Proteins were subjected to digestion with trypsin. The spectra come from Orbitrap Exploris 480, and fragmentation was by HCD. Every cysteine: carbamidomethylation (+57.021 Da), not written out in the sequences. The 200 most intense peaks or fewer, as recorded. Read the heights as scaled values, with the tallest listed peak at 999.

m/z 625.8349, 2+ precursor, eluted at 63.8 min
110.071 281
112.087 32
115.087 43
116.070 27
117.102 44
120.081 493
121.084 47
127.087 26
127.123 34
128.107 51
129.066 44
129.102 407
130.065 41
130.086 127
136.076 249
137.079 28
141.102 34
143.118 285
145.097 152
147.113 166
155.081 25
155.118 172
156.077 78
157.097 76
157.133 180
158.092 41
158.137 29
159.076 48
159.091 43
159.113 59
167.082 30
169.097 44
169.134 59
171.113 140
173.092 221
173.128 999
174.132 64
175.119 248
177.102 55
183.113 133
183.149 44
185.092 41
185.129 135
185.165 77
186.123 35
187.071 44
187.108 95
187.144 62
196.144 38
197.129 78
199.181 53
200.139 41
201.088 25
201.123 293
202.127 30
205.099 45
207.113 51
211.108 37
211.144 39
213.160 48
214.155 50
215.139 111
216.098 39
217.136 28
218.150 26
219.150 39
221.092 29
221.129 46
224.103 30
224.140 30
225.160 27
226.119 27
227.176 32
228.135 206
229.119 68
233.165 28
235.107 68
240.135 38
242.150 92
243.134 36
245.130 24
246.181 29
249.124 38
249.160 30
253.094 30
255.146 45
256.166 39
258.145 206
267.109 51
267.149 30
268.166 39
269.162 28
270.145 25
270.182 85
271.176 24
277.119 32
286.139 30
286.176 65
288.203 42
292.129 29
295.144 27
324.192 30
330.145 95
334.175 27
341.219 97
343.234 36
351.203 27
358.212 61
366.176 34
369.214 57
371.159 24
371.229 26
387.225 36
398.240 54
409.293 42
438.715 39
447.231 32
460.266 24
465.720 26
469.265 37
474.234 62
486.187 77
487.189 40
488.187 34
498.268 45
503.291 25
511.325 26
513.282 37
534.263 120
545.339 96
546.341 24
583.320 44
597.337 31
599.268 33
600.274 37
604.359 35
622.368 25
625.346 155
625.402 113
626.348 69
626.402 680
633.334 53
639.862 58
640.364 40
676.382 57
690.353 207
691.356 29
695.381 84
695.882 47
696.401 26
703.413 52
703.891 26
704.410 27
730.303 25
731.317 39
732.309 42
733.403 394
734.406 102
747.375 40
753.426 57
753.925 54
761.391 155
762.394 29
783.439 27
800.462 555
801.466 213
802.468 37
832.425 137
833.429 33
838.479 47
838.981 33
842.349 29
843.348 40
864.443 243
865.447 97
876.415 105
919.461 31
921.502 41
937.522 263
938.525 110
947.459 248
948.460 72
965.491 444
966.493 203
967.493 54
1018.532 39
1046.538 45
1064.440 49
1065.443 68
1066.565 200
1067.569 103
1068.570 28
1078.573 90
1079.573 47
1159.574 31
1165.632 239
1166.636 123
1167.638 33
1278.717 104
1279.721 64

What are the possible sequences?
1) TAITMGMGSILR, 0.99

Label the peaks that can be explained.
112.087 immonium R-NH3; 145.097 a2; 155.081 b2-H2O; 158.092 y1-NH3; 173.092 b2; 175.119 y1; 268.166 b3-H2O; 271.176 y2-NH3; 286.176 b3; 288.203 y2; 369.214 b4-H2O; 387.225 b4; 545.339 y5; 546.341 y5 M+1; 676.382 y6; 733.403 y7; 734.406 y7 M+1; 864.443 y8; 865.447 y8 M+1; 965.491 y9; 966.493 y9 M+1; 967.493 y9 M+2; 1078.573 y10; 1079.573 y10 M+1

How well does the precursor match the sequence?
Computed m/z 625.8334, giving +2.4 ppm error.

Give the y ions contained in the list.
y1, y2, y5, y6, y7, y8, y9 and y10.